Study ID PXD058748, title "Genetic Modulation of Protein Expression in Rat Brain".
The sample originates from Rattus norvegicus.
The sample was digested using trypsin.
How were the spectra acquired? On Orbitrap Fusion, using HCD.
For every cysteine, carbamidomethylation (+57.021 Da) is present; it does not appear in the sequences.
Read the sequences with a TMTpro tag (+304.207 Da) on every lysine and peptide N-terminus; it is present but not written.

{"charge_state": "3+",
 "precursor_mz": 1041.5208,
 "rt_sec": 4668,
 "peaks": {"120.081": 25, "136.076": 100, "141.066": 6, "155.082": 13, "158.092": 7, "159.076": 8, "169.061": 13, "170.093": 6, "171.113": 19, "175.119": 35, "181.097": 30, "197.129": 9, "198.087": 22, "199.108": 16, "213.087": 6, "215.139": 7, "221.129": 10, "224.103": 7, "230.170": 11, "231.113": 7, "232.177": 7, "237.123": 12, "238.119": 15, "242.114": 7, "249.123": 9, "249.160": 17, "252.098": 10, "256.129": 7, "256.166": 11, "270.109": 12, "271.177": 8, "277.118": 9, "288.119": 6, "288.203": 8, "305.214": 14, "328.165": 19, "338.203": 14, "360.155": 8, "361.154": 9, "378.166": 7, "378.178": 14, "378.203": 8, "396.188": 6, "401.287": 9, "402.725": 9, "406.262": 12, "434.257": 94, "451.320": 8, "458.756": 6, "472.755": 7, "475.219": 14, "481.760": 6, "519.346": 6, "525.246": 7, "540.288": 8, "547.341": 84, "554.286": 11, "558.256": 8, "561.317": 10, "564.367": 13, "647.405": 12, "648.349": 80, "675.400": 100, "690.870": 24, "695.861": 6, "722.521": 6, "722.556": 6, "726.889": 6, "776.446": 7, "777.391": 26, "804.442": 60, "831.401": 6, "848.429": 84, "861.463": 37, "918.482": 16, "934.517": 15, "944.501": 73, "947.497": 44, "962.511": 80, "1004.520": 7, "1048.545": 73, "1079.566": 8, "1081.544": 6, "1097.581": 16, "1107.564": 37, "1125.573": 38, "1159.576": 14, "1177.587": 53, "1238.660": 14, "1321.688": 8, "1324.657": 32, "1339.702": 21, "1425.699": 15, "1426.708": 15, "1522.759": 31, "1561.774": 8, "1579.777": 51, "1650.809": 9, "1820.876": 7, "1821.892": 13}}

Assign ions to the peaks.
ion	m/z
y1	175.119
y2	288.203
y3	401.287
y4	561.317
y5	648.349
y6	777.391
y7	848.429
y8	947.497
y9	1048.545
y10	1177.587
y11	1324.657
y12	1425.699
y13	1522.759
y14	1579.777
y15	1650.809
b1	434.257
b2	547.341
b3	675.400
b4	804.442
b5	861.463
b6	962.511
b7	1125.573
b8	1238.660
y1-NH3	158.092
y2-NH3	271.177
y7-NH3	831.401
y10-H2O	1159.576
y14-H2O	1561.774
y17-CH4SO	1820.876
b6-H2O	944.501
b7-H2O	1107.564
b9-CH4SO	1321.688
a1	406.262
a2	519.346
a3	647.405
a4	776.446
a6	934.517
a7	1097.581
internal GT-H2O	141.066
internal GP	155.082
internal GT	159.076
internal VA	171.113
internal PT-H2O	181.097
internal PT	199.108
internal TF-CO	221.129
internal TF-H2O	231.113
internal GPT-H2O	238.119
internal TF	249.123
internal GPT	256.129
internal EGT-H2O	270.109
internal FE	277.118
internal EGT	288.119
internal TFE-H2O	360.155
internal SCL	361.154
internal TFE	378.166
internal TYI	378.203
internal PTFE	475.219
immonium F	120.081
immonium Y	136.076
intact tag	305.214
y12 13C	1426.708
y17-CH4SO 13C	1821.892

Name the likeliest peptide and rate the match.
1) ELQEGTYIM[+15.9949]SAGPTFETVAESCLLR | near certain, 99%

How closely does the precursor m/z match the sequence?
Error in ppm: +4.3 (calculated m/z 1041.5164).